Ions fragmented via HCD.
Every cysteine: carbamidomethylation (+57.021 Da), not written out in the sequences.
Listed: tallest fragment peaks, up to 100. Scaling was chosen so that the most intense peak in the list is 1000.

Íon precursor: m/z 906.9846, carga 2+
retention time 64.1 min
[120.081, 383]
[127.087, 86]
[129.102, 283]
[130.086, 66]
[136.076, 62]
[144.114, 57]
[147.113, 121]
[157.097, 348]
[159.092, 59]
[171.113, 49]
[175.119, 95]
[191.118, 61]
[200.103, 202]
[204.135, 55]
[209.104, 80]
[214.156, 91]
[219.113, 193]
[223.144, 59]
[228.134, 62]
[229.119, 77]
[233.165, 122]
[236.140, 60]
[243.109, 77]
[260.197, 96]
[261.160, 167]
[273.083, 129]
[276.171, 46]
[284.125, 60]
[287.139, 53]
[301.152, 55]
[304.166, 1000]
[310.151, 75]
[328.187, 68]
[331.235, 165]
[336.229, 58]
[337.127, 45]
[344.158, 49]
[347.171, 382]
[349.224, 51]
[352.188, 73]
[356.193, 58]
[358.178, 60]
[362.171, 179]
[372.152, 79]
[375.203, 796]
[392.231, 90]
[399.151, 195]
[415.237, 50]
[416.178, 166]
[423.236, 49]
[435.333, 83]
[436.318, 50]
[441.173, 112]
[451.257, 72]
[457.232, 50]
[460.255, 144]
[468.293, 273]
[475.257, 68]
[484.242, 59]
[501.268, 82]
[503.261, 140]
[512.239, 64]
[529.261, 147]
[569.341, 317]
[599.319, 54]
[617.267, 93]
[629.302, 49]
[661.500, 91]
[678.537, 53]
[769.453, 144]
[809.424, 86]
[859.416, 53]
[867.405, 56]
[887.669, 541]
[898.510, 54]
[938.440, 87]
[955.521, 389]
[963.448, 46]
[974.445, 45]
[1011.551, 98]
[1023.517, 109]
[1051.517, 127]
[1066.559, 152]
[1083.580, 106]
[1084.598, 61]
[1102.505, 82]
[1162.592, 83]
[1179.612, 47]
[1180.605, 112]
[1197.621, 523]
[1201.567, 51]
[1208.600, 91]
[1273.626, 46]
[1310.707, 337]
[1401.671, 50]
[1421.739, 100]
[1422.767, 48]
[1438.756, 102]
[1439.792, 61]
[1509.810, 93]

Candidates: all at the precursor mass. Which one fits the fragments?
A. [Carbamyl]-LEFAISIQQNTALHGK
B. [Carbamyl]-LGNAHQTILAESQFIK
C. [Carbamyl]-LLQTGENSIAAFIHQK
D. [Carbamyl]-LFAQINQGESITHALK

It is D, [Carbamyl]-LFAQINQGESITHALK.

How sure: 0.99
Ions assigned: Imm-F 120.081, a1 129.102, y1-NH3 130.086, y1 147.113, b1 157.097, int. FA-CO 191.118, int. AQ 200.103, int. HA 209.104, int. FA 219.113, int. IN 228.134, int. NQ 243.109, y2 260.197, a2 276.171, b2 304.166, int. THA 310.151, y3 331.235, int. FAQ 347.171, int. QIN 356.193, b3 375.203, int. ITHA 423.236, int. FAQI 460.255, y4 468.293, b4 503.261, y5 569.341, y11 2+ 599.319, y7 769.453, y9 955.521, y10-NH3 1066.559, y10 1083.580, y11-H2O 1179.612, y11-NH3 1180.605, y11 1197.621, y12 1310.707, y13-NH3 1421.739, y13 1438.756, y14 1509.810